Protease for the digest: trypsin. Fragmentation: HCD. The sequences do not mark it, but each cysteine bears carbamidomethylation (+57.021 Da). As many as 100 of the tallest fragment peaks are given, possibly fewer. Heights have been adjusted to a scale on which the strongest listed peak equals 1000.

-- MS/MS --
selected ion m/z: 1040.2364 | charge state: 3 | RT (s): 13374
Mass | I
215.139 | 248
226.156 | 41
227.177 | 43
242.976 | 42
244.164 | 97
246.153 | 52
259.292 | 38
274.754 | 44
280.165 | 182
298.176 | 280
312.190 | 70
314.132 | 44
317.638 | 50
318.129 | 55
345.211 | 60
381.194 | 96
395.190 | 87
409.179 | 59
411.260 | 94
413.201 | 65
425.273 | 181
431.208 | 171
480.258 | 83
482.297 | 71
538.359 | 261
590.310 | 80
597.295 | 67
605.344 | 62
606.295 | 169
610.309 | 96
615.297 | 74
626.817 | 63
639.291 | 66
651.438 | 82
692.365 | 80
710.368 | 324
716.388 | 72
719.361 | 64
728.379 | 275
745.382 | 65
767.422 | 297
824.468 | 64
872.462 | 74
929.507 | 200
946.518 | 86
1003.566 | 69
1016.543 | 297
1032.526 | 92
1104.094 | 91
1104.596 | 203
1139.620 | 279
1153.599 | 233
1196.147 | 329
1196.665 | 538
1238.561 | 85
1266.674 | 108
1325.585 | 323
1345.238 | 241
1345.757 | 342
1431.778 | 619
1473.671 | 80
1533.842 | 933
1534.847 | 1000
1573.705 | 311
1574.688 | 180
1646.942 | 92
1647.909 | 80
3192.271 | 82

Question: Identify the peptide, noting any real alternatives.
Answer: ITTDPTVLATTLNMLPGLIHSPLICTTPK
Estimated probability: 99%

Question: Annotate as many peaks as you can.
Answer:
215.139 b2
226.156 y2-H2O
244.164 y2
298.176 b3-H2O
314.132 internal TDP
318.129 internal TTD
345.211 y3
411.260 internal PTVL
413.201 b4-H2O
431.208 b4
482.297 internal PTVLA
606.295 y5
710.368 b7-H2O
728.379 b7
767.422 y14 2+
929.507 y8
946.518 y17 2+
1016.543 y9
1104.094 y20 2+
1104.596 y20 2+ isotope
1139.620 y21 2+
1153.599 y10
1196.147 y22 2+
1266.674 y11
1533.842 y14
1534.847 y14 isotope
1646.942 y15

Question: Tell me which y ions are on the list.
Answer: y2, y3, y5, y8, y9, y10, y11, y14, y15, y17, y20, y21 and y22.

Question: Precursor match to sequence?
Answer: The error is +1.8 ppm, given a calculated m/z of 1040.2345.

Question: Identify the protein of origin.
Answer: Histone-lysine N-methyltransferase SETD5 (SETD5, Q9C0A6), residues 725 to 753.

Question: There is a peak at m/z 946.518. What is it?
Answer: The ion y17 2+ accounts for m/z 946.518: the last 17 residues (NMLPGLIHSPLICTTPK), charge 2+.